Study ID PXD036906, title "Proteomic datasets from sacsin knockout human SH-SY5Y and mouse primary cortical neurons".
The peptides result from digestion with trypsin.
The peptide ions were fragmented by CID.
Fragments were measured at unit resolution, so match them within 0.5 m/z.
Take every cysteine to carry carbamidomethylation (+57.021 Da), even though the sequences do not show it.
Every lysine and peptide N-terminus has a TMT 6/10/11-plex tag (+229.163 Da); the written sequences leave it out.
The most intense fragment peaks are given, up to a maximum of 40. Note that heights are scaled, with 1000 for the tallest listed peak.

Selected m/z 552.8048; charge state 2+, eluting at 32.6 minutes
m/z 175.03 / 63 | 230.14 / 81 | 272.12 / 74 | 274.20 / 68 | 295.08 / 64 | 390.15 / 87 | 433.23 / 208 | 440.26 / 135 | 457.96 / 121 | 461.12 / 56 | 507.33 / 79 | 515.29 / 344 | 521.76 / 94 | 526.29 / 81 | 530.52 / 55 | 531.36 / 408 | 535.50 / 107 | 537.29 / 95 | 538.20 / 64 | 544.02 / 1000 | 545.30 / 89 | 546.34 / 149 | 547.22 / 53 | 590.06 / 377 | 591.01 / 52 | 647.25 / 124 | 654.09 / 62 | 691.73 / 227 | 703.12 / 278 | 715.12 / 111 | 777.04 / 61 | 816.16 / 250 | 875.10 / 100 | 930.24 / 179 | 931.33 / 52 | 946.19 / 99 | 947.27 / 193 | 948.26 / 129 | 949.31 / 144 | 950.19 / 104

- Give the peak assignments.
  y1 (175.03), y4 (515.29), y6 (715.12), b1 (390.15), b2 (461.12), b3 (590.06), b4 (703.12), b5 (816.16), b6 (930.24), a2 (433.23), precursor-H2O++ (544.02), b3 isotope (591.01), b6 isotope (931.33)

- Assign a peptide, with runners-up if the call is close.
  * CAELLNR: 0.98